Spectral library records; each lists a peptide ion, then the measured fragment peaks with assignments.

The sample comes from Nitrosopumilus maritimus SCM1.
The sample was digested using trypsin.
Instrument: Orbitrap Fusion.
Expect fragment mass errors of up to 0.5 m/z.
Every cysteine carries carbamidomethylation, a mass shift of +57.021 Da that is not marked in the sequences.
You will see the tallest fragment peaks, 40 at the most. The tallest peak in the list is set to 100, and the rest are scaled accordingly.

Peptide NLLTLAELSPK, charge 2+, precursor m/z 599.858
129.12[9] <y1-H2O>
130.08[11] <y1-NH3>
155.11[11]
159.14[12]
173.17[24]
183.16[16]
185.15[10]
187.12[8]
200.16[100] <a2>
201.17[19]
228.15[52] <b2>
229.08[10]
244.15[21] <y2>
294.22[7]
300.13[8]
331.25[19] <y3>
341.29[37] <b3>
371.27[15]
424.30[8] <b4-H2O>
442.33[8] <b4>
444.28[9] <y4>
573.39[8] <y5>
641.36[10]
644.42[29] <y6>
707.87[9]
757.54[34] <y7>
758.40[11] <y7 isotope>
792.95[9]
793.43[10]
811.42[8]
814.43[7]
858.55[91] <y8>
859.55[41] <y8 isotope>
869.53[8]
953.59[13] <y9-H2O>
971.61[76] <y9>
972.61[43] <y9 isotope>
997.40[9]
998.49[8]
1094.67[11]
How sure: 99%

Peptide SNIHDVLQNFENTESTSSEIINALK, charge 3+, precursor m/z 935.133
260.13[25] <y2>
298.25[16] <b3-NH3>
389.18[33]
390.27[18]
445.36[24] <y4>
558.41[23] <y5>
567.32[16] <b5>
666.40[31] <b6>
671.47[18] <y6>
757.30[16] <b13++>
779.47[33] <b7>
856.36[30] <b15-H2O++ or b15-NH3++>
887.65[23] <y8>
907.57[32] <b8>
913.54[25]
914.57[84]
927.99[26]
929.31[17] <prec-H2O+++>
930.14[45]
932.19[42]
944.53[20]
950.25[56]
969.52[39]
970.46[23]
974.63[39] <y9>
1021.59[26] <b9>
1075.62[38] <y10>
1150.69[44] <b10-H2O>
1151.67[81]
1152.71[100]
1153.73[34]
1162.70[69] <y11>
1163.65[26] <y11 isotope>
1168.64[22] <b10>
1188.76[17]
1291.75[33] <y12>
1297.62[30] <b11>
1380.80[23]
1506.82[16] <y14>
1608.91[18]
How sure: 99%